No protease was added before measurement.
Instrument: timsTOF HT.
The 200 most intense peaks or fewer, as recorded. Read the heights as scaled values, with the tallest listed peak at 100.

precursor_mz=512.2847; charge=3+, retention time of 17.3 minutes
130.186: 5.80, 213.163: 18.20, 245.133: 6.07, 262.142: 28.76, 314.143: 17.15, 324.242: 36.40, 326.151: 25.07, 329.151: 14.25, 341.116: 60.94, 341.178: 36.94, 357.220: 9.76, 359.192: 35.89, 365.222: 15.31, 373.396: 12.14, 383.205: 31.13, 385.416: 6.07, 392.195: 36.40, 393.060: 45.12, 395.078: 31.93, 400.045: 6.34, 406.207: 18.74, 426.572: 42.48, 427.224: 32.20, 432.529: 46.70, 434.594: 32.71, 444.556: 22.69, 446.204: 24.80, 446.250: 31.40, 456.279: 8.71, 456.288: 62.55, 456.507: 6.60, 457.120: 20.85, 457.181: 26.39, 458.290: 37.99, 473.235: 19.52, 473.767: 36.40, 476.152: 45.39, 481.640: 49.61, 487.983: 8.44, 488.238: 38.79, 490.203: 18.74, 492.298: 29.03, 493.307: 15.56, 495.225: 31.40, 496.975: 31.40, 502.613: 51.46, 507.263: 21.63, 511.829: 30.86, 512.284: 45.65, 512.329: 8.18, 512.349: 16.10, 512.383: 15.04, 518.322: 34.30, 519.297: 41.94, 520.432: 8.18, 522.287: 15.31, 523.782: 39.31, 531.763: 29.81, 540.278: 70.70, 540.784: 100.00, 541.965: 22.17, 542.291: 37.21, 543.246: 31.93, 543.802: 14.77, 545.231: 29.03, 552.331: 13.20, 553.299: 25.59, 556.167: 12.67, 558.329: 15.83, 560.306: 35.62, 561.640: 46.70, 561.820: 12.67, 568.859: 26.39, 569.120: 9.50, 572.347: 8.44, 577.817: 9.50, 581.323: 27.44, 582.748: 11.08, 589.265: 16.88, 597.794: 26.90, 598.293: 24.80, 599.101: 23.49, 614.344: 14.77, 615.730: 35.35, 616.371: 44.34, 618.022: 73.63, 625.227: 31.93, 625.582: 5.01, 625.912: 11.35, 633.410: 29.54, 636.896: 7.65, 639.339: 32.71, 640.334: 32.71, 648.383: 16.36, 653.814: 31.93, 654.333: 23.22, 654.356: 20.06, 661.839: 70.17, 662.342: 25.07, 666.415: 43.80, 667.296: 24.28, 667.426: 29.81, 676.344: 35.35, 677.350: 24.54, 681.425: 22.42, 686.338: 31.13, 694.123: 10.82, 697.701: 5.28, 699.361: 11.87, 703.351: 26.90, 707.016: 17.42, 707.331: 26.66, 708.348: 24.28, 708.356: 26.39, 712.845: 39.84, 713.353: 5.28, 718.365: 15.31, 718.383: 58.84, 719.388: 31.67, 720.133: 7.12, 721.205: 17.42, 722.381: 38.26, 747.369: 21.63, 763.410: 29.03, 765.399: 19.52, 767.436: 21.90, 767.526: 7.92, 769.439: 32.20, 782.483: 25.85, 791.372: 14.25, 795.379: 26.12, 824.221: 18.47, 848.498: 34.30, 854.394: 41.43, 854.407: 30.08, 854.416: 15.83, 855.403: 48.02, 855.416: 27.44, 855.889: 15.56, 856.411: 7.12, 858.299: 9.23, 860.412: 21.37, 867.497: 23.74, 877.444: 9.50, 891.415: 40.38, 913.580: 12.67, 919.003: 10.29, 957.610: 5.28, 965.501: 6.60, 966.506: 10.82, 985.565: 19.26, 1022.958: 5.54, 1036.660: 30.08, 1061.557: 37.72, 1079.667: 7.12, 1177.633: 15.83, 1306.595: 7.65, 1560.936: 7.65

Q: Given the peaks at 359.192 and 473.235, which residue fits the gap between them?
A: The gap equals 114.043 and corresponds to asparagine (N), which has a residue mass of 114.043.

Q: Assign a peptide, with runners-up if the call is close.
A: VLKDPKFFSNPKD
Match probability: 99%
Other contenders: nothing close

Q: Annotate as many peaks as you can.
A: b(2) = 213.163 | y(2) = 262.142 | y(3)-H2O = 341.178 | y(3) = 359.192 | b(4) = 456.288 | y(4) = 473.235 | y(9)-NH3^2 = 531.763 | y(9)^2 = 540.278 | y(5)-NH3 = 543.246 | y(10)^2 = 597.794 | y(10)^2 13C = 598.293 | y(11)^2 = 661.839 | y(11)^2 13C = 662.342 | b(6) = 681.425 | y(6) = 707.331 | y(12)^2 = 718.383 | y(7) = 854.407 | y(7) 13C = 855.416 | y(9)-H2O = 1061.557

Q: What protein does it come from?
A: Cytochrome P450 2A4 (Cyp2a4, P15392), residues 398 to 410; number of other genes with the same peptide: 1.

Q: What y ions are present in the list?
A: y2, y3, y4, y6, y7, y9, y10, y11 and y12.

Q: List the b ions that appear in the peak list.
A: b2, b4 and b6.

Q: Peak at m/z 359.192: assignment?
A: m/z 359.192 is identified as y(3), representing the last 3 residues (PKD), charge 1+.